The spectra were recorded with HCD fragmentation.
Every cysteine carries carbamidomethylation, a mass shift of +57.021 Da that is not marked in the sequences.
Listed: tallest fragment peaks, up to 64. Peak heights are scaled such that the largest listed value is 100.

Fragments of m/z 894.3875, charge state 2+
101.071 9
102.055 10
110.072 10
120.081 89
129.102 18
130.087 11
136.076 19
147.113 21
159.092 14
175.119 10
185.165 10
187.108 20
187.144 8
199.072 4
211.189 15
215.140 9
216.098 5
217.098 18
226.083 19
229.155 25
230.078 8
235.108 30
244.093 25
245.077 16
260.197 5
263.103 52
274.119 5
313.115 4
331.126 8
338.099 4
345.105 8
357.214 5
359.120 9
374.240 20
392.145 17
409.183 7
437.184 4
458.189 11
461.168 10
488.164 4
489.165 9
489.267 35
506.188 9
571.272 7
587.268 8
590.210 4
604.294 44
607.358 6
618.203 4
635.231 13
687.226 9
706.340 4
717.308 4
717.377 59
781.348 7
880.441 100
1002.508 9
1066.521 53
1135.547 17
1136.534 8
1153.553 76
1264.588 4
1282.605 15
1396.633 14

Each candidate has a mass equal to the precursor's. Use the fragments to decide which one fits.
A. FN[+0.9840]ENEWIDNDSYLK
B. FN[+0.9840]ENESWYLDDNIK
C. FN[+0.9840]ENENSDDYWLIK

Answer: B (FN[+0.9840]ENESWYLDDNIK). Matched b and y ion counts: 9 for A, 15 for B and 9 for C.

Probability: 0.90
Peak annotations: 102.055: imm. E, 120.081: imm. F, 129.102: y1-18, 130.087: y1-17, 136.076: imm. Y, 147.113: y1, 159.092: imm. W, 216.098: int EN-28, 226.083: int EN-18, 230.078: int DN, 235.108: a2, 244.093: int EN, 245.077: int N[+0.9840]E, 260.197: y2, 263.103: b2, 274.119: int SW, 313.115: int NES-18, 331.126: int NES, 345.105: int DDN, 357.214: y3-17, 359.120: int N[+0.9840]EN, 374.240: y3, 392.145: b3, 437.184: int SWY, 458.189: int LDDN, 488.164: int N[+0.9840]ENE, 489.165: b4-17, 489.267: y4, 506.188: b4, 587.268: y5-17, 604.294: y5, 618.203: b5-17, 635.231: b5, 717.377: y6, 880.441: y7, 1066.521: y8, 1135.547: y9-18, 1136.534: y9-17, 1153.553: y9, 1264.588: y10-18, 1282.605: y10, 1396.633: y11